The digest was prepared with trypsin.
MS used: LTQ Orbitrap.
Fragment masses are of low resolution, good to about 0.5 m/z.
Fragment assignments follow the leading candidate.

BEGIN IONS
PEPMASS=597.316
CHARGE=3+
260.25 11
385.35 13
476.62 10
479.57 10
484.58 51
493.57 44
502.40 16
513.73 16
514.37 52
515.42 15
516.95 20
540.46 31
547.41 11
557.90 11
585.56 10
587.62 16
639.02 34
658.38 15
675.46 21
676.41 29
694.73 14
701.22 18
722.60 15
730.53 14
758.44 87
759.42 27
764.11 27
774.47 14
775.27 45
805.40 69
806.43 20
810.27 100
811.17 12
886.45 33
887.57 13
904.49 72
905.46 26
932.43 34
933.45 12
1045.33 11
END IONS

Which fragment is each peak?
547.41: y5, 676.41: y6 +E, 805.40: y7 +E, 904.49: y8 +V, 516.95: y9(2+) +K, 639.02: y11(2+) +PF, 385.35: b3 +RVE, 514.37: b4 +E, 758.44: b6 +PF, 886.45: b7 +K, 493.57: b8(2+) +V, 557.90: b9(2+) +E, 722.60: b12(2+) +EAE, 764.11: b13-H2O(2+), 515.42: b4 iso1, 759.42: b6 iso1, 806.43: y7 iso1, 887.57: b7 iso1, 905.46: y8 iso1

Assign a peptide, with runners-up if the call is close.
RVEEPFKVEEAETVK (near certain)